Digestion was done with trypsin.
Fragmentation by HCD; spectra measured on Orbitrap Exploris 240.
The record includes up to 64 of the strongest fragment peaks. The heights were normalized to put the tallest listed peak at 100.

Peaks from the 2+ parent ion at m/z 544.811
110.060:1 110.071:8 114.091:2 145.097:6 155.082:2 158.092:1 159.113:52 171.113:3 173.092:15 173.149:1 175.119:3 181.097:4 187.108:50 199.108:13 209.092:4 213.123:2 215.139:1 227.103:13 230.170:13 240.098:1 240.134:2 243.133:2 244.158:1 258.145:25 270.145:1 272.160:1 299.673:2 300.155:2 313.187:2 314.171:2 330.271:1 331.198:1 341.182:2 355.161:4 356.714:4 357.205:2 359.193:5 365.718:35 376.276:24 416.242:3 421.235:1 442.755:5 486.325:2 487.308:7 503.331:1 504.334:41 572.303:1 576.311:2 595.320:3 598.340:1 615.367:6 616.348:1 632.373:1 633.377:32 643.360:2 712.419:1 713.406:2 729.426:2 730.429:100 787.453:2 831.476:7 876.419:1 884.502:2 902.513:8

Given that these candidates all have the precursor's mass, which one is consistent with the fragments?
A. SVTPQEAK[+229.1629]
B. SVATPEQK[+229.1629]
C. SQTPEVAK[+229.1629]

Which one? B, SVATPEQK[+229.1629].

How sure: 99%
Ion assignments: 376.28 is y1 | 504.33 is y2 | 633.38 is y3 | 730.43 is y4 | 365.72 is y4^2 | 831.48 is y5 | 416.24 is y5^2 | 902.51 is y6 | 187.11 is b2 | 258.15 is b3 | 359.19 is b4 | 486.33 is y2-H2O | 487.31 is y2-NH3 | 615.37 is y3-H2O | 616.35 is y3-NH3 | 712.42 is y4-H2O | 713.41 is y4-NH3 | 356.71 is y4-H2O^2 | 357.21 is y4-NH3^2 | 884.50 is y6-H2O | 442.76 is y6-H2O^2 | 240.13 is b3-H2O | 341.18 is b4-H2O | 159.11 is a2 | 331.20 is a4 | 145.10 is internal-AT-CO | 155.08 is internal-AT-H2O | 171.11 is internal-VA | 173.09 is internal-AT | 181.10 is internal-TP-H2O | 199.11 is internal-TP | 209.09 is internal-PE-H2O | 227.10 is internal-PE | 270.15 is internal-ATP | 272.16 is internal-VAT | 355.16 is internal-PEQ | 230.17 is intact tag